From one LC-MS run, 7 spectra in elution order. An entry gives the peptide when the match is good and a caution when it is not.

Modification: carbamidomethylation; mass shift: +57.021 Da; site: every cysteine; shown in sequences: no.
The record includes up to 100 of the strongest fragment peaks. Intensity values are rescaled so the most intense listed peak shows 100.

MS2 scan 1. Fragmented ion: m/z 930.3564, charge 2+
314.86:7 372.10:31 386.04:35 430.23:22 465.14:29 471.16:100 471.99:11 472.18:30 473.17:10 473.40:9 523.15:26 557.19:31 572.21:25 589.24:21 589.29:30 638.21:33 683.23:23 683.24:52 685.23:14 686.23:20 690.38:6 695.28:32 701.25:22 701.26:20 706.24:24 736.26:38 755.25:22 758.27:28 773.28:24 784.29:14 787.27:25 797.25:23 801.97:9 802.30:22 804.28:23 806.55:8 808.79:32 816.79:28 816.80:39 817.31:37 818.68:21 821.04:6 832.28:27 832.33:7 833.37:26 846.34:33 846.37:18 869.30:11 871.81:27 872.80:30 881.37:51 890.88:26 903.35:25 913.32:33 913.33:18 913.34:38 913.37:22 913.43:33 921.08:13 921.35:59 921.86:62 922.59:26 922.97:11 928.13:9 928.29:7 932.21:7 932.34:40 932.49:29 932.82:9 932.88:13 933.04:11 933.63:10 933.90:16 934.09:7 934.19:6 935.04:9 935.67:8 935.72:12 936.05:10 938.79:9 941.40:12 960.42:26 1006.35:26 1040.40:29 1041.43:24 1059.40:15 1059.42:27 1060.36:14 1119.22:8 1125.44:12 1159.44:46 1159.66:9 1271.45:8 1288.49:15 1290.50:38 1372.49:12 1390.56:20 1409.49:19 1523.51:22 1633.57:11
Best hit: VQY(+79.97)TETEPY(+79.97)HNYR, 98%
Explained intensity: 26%; Bond coverage: 6 of 12; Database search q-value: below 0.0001; From protein: Zinc finger CCCH domain-containing protein 18 (ZC3H18, Q86VM9); Residues whose order the peaks leave open: V1-Q2, E7-Y9, H10-R13
Peak assignments: {"471.16": "b3", "572.21": "b4", "589.29": "y4", "683.24": "b5-H2O", "695.28": "y10^2+", "701.25": "b5", "755.25": "internal PY(+79.97)HNY", "784.29": "b6-H2O", "802.30": "b6", "816.79": "y11^2+", "871.81": "y12-H2O^2+", "881.37": "precursor-H3PO4^2+", "913.33": "b7-H2O", "921.35": "precursor-H2O^2+", "1040.40": "y7-H2O", "1159.44": "y8", "1271.45": "b9", "1288.49": "y9"}

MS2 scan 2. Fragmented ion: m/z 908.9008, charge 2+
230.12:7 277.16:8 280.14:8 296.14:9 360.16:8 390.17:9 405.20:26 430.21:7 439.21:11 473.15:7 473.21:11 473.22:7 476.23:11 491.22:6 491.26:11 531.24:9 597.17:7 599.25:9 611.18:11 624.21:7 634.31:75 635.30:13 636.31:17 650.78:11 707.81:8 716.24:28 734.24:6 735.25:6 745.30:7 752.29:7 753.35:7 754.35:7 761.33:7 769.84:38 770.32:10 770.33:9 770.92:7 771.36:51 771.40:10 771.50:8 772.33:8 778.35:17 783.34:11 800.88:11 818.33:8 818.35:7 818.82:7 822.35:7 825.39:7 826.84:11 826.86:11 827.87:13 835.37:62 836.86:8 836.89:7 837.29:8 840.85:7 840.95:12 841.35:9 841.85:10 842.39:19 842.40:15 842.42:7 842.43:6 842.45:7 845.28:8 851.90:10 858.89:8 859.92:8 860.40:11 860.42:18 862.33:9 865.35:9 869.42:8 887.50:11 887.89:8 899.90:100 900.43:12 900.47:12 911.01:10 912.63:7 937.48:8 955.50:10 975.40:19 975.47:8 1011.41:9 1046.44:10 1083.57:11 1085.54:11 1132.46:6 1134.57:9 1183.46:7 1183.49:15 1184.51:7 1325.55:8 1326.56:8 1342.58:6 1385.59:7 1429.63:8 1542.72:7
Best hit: FNQTY(+79.97)QLAHGTAEEK, 99%
Explained intensity: 47%; Bond coverage: 11 of 14; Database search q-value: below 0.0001; From protein: Tubulin--tyrosine ligase-like protein 12 (TTLL12, Q14166); Residues whose order the peaks leave open: G10-T11, E13-K15
Peak assignments: {"296.14": "internal HGT", "390.17": "b3", "405.20": "y3", "473.21": "b4-H2O", "476.23": "y4", "491.22": "b4", "634.31": "y6", "716.24": "b5-H2O", "734.24": "b5", "753.35": "y7-H2O", "769.84": "y13-NH3^2+", "771.36": "y7", "778.35": "y13^2+", "826.84": "b14-H2O^2+", "826.86": "y14-NH3^2+", "835.37": "y14^2+", "842.40": "y8", "845.28": "b6-NH3", "859.92": "precursor-H3PO4^2+", "899.90": "precursor-H2O^2+", "937.48": "y9-H2O", "955.50": "y9", "975.40": "b7", "1046.44": "b8", "1183.49": "b9", "1326.56": "y11"}

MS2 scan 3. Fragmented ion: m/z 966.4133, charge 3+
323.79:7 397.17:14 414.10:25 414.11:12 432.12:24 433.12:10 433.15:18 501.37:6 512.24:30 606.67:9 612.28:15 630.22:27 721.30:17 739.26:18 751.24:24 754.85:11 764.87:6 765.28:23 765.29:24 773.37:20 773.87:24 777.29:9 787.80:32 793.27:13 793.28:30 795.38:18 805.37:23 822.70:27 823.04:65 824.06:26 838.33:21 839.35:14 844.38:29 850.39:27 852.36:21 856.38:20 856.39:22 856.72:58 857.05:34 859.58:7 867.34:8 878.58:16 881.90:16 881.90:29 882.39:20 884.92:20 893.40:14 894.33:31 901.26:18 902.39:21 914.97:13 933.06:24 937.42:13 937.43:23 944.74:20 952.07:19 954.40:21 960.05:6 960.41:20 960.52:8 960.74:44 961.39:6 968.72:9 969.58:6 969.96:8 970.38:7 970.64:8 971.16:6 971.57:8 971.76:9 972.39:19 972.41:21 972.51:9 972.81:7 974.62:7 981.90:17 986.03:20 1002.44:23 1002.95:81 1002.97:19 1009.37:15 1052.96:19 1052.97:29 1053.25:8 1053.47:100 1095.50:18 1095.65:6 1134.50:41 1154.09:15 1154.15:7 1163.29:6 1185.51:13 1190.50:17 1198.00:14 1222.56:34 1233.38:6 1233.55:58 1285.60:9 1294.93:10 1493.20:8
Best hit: Y(+79.97)STPTYTGGQSESHVQSASEDTVTER, 60% or anything else, 40%
Peak assignments: {"414.11": "b3-H2O", "432.12": "b3", "433.15": "internal SEDT", "630.22": "b5", "765.28": "a6", "773.37": "y14^2+", "793.28": "b6", "822.70": "y23^3+", "823.04": "y23^3+ isotope", "838.33": "b15^2+", "856.39": "y24^3+", "856.72": "y24^3+ isotope", "894.33": "b7", "960.41": "precursor-H2O^3+", "960.74": "precursor-NH3^3+", "972.39": "b18-H2O^2+", "1002.44": "y19^2+", "1052.97": "y20^2+", "1134.50": "y21^2+", "1222.56": "y11", "1233.55": "y23^2+"}

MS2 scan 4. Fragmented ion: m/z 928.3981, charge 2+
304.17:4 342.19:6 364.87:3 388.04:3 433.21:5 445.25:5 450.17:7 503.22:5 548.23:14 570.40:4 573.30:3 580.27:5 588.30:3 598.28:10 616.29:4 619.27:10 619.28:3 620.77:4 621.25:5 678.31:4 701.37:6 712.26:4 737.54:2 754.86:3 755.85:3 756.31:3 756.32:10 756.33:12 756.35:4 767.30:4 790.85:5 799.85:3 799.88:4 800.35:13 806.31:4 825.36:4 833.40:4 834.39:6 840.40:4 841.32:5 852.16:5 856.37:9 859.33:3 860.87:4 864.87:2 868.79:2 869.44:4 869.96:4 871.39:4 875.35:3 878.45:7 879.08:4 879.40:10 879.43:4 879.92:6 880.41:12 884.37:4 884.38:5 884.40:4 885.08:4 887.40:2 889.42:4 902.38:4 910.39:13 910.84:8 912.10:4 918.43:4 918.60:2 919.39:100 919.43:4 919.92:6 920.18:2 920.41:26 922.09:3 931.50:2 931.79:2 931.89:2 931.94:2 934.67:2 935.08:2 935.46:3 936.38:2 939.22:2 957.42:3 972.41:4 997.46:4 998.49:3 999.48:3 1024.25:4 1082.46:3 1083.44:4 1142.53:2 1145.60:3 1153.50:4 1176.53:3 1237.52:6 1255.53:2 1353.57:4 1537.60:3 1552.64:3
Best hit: EQSGTIY(+79.97)LQHADEER, 99%
Explained intensity: 40%; Bond coverage: 11 of 14; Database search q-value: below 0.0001; From protein: Nuclear pore glycoprotein p62 (NUP62, P37198); Residues whose order the peaks leave open: E1-Q2, G4-T5, E14-R15
Peak assignments: {"304.17": "y2", "433.21": "y3", "548.23": "y4", "588.30": "a6", "598.28": "b6-H2O", "616.29": "b6", "619.27": "y5", "756.32": "y6", "756.33": "y12^2+", "790.85": "y13-H2O^2+", "799.85": "y13^2+", "841.32": "b7-H2O", "859.33": "b7", "879.40": "precursor-H3PO4^2+", "884.38": "y7", "919.39": "precursor-H2O^2+", "972.41": "b8", "997.46": "y8", "1082.46": "b9-H2O", "1083.44": "b9-NH3", "1237.52": "b10", "1353.57": "y10", "1552.64": "b13"}

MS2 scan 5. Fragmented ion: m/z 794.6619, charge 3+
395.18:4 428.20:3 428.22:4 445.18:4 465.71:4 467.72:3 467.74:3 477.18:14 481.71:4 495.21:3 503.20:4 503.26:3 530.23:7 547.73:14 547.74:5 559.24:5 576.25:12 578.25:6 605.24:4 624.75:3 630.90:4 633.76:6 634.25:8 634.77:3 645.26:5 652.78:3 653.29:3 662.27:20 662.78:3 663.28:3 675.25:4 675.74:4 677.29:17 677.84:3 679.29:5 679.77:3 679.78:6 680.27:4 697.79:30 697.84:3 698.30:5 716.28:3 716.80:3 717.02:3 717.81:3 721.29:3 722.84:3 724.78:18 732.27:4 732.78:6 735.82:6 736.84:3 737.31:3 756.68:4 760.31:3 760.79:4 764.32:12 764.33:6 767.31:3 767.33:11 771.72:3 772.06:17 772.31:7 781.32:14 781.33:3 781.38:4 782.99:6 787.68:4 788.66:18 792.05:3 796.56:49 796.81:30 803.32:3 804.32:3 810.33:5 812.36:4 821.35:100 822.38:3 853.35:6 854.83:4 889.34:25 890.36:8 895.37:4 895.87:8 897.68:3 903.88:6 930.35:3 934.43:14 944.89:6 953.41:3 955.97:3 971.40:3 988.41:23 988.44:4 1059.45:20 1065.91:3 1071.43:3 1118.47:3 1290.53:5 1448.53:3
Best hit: DKEEEEEVAGGDCIGSTVY(+79.97)SK, 99%
Explained intensity: 57%; Bond coverage: 13 of 20; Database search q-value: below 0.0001; From protein: Protein SAAL1 (SAAL1, Q96ER3); Residues whose order the peaks leave open: D1-E6, Y19-K21
Peak assignments: {"445.18": "b7^2+", "467.72": "y8^2+", "477.18": "y3", "530.23": "b9^2+", "547.73": "y9^2+", "576.25": "y4", "578.25": "b11-H2O^2+", "605.24": "y10^2+", "624.75": "y11-H2O^2+", "633.76": "y11^2+", "634.25": "y11^2+ isotope", "662.27": "y12^2+", "677.29": "y5", "697.79": "y13^2+", "716.28": "b13-NH3^2+", "724.78": "b13^2+", "760.31": "b6", "764.32": "y6", "772.31": "b14-H2O^2+", "781.32": "b14^2+", "788.66": "precursor-H2O^3+", "803.32": "y7-H2O", "804.32": "y7-NH3", "821.35": "y7", "853.35": "b16^2+", "889.34": "b7", "895.37": "b17-NH3^2+", "895.87": "b17-NH3^2+ isotope", "903.88": "b17^2+", "934.43": "y8", "944.89": "b18-NH3^2+", "953.41": "b18^2+", "971.40": "b8-NH3", "988.41": "b8", "1059.45": "b9", "1065.91": "b19-H2O^2+", "1448.53": "b13"}

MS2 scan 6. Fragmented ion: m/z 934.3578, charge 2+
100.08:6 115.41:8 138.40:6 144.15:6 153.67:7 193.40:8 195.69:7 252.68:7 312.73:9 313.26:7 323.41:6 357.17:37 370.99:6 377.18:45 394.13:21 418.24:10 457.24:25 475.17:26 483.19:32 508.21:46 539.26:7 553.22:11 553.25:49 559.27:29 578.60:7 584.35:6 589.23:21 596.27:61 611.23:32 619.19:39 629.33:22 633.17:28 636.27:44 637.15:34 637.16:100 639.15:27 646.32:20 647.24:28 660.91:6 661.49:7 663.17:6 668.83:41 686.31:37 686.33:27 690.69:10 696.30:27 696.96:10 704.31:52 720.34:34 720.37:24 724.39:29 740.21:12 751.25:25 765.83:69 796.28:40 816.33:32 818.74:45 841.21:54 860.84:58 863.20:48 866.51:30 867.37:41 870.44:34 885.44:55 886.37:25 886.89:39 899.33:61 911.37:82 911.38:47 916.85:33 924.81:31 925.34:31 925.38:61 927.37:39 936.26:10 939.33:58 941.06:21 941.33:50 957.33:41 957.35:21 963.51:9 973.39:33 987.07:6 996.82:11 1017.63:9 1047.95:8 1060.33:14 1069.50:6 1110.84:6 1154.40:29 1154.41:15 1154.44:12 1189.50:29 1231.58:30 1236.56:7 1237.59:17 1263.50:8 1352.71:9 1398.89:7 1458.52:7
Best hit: GFATSSYY(+79.97)PPAGGGY(+79.97)GR, 90%
Explained intensity: 11%; Bond coverage: 4 of 16; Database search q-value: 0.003; From protein: Homeobox protein Hox-B6 (HOXB6, P17509); Residues whose order the peaks leave open: G1-T4, S5-Y7, P9-G14, Y15-R17
Peak assignments: {"377.18": "b4", "475.17": "y3", "696.30": "b7-H2O", "911.37": "y9", "925.34": "precursor-H2O^2+", "939.33": "b8-H2O", "957.35": "b8", "1154.41": "y10"}

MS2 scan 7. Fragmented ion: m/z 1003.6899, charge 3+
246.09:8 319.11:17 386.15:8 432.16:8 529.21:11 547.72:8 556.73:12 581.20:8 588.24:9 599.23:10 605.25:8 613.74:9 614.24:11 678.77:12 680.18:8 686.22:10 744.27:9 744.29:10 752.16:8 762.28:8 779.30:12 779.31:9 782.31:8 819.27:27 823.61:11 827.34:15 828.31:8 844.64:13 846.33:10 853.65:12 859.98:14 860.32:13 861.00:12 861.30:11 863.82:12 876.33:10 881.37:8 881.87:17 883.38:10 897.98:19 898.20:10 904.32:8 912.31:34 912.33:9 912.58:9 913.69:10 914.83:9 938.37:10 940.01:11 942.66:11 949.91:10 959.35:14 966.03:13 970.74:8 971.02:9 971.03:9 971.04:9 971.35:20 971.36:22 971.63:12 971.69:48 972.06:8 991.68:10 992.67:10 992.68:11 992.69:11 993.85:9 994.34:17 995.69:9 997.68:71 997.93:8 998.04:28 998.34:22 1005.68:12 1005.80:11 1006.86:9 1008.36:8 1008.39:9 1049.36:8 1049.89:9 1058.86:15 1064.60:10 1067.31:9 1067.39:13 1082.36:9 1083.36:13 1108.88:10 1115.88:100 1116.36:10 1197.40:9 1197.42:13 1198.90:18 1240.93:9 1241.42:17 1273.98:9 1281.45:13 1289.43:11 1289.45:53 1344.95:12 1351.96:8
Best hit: EGMNPSYDEY(+79.97)ADSDEDQHDAY(+79.97)LER, 70% or EGMNPSYDEYADS(+79.97)DEDQHDAY(+79.97)LER, 15% or anything else, 15%
Positional isomers that this scan does not fully resolve.
From protein: FACT complex subunit SSRP1 (SSRP1, Q08945)
Peak assignments under the best match: {"432.16": "b4", "529.21": "b5", "547.72": "y8-NH3^2+", "613.74": "y9^2+", "614.24": "y9^2+ isotope", "762.28": "b7-NH3", "779.30": "b7", "828.31": "y6-H2O", "846.33": "y6", "863.82": "y14-NH3^2+", "876.33": "b8-H2O", "897.98": "y21^3+", "971.02": "precursor-H3PO4^3+", "971.35": "precursor-H3PO4^3+ isotope", "971.69": "precursor-H3PO4^3+ 2nd isotope", "993.85": "y15^2+", "997.68": "precursor-H2O^3+", "1049.36": "y16-H2O^2+", "1082.36": "b18^2+", "1115.88": "y17^2+", "1197.42": "y18^2+", "1240.93": "y19^2+", "1241.42": "y19^2+ isotope", "1289.45": "y20^2+", "1344.95": "b22-NH3^2+"}

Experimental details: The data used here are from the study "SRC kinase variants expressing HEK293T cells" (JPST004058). Sampled organism(s): Homo sapiens. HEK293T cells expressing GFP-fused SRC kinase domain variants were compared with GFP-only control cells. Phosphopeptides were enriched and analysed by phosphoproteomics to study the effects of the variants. Conditions of this sample: strain: HEK293T; material: cell lysate; extract: TiO2 phosphopeptide enrichment. The peptides come from proteins digested with trypsin.